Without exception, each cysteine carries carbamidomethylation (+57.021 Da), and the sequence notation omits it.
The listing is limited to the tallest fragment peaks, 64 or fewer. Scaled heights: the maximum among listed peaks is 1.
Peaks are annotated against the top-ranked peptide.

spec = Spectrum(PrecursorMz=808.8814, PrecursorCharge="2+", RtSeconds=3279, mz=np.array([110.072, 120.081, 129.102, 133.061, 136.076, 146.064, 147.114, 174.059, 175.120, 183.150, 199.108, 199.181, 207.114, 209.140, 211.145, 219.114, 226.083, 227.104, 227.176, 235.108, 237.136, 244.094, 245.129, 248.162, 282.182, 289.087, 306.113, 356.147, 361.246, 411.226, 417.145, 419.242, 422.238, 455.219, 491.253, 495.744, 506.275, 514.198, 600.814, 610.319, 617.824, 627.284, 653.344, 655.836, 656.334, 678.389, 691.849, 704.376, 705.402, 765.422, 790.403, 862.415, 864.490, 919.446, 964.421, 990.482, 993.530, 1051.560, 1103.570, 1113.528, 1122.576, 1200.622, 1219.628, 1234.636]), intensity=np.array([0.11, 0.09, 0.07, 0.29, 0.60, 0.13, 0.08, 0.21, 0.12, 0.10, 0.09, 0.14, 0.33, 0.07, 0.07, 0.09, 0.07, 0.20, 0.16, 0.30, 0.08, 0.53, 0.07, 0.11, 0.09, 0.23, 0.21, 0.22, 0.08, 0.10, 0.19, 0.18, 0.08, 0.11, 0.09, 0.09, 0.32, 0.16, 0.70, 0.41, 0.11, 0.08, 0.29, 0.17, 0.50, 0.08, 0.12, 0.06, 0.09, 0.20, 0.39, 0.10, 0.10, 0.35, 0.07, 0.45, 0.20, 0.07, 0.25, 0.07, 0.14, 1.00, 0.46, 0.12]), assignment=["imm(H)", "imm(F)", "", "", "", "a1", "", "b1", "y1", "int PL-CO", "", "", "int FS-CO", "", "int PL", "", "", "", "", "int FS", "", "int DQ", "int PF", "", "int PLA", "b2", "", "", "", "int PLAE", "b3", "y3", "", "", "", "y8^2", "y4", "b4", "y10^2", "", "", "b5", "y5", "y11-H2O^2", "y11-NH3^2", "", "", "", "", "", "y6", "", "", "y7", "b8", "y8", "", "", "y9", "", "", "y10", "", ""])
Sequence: [Acetyl]-MDQPLAEHFSPFR (prob. 0.99)
Modified residues: acetylation on the N-terminus | Chemical formula: C73H105N19O21S | Calculated mass: 1615.7453 Da | Mass error: +1.8 ppm | Explained intensity: 60% | Residues the ladder does not order: P11-F12

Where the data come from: The sample material stems from Homo sapiens. Fragmentation method: HCD.